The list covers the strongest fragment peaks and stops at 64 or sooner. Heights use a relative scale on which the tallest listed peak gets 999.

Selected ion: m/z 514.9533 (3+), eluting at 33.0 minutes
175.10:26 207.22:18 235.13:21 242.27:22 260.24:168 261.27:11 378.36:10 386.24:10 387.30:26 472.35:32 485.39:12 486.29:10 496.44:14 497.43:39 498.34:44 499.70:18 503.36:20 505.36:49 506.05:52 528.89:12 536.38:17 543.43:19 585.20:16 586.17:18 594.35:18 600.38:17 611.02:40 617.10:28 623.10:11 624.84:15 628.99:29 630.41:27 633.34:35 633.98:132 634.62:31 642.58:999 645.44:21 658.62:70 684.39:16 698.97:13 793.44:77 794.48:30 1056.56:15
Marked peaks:
- 260.24: y2 +IK
- 503.36: y4 +KD
- 645.44: y6 +AA
- 387.30: y7^2 +Q
- 472.35: y9^2 +GI
- 658.62: y12^2 +KED
- 642.58: b12^2
- 242.27: y2-18
- 633.34: b12-18^2
Candidates, best first:
1. NLKEDGIQAAKDIK: secure
Theoretical neutral mass: 1541.8413 Da | Share of listed intensity explained: 60% | Bonds covered: 6 of 13 | Order not fixed by the main ion series: N1-L2, K3-D5, G6-I7, K11-D12, I13-K14

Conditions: Species of origin: Magallana gigas. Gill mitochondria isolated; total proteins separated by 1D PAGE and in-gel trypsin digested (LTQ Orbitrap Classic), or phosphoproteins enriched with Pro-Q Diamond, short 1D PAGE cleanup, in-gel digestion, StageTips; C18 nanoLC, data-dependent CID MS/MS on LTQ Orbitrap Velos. Experimental condition: material: gill mitochondria. The proteins were cleaved with trypsin. Fragmentation was done with CID. Fragments were measured at unit resolution, so match them within 0.5 m/z.